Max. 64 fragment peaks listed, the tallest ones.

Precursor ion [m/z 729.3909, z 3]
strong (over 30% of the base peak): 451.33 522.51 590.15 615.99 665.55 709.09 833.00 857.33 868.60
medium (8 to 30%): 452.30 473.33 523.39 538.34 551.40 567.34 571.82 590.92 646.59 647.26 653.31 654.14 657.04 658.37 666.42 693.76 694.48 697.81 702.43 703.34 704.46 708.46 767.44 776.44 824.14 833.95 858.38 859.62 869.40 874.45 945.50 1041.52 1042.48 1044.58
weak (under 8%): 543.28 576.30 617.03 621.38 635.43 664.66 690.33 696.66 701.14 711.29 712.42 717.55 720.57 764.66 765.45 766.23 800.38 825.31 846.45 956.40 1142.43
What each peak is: 451.33 y1; 538.34 y2; 653.31 y3; 800.38 y4; 857.33 y5; 956.40 y6; 543.28 y7²⁺; 1142.43 y8; 571.82 y8²⁺; 621.38 y9²⁺; 657.04 y10²⁺; 874.45 b6; 945.50 b7; 1044.58 b8; 522.51 b8²⁺; 551.40 b9²⁺; 615.99 b10²⁺; 665.55 b11²⁺; 767.44 b13²⁺; 868.60 b15²⁺; 635.43 y3-H2O; 704.46 b4 or y11-H2O²⁺; 452.30 y1 M+1; 858.38 y5 M+1
Potential peptides:
- [TMTpro]-DGNLGLAVGEVGM[Oxidation]DSK[TMTpro]	confident, 99%
Modified residues: a TMTpro tag on the N-terminus, oxidation on M13 and a TMTpro tag on K16
Chemical formula: C80[13C]14H158N20[15N]4O32S
Calculated mass: 2185.1546 Da
Protein: Protein AHNAK2 (AHNAK2, Q8IVF2)
Location: 4683-4698
Stretches of unproven order: D1-L6

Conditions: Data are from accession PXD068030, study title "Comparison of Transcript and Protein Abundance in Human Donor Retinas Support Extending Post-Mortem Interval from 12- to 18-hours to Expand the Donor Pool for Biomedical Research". Sample from Homo sapiens. Sample details: material: retina (macular punch inferior to fovea); mixed in multiplex: post-mortem interval 12 h and 18 h, 7 donors; fraction: high pH fraction 22% acetonitrile. The proteins had been digested by trypsin. The instrument in this experiment was Orbitrap Eclipse; ions were fragmented by CID. Expect fragment mass errors of up to 0.5 m/z.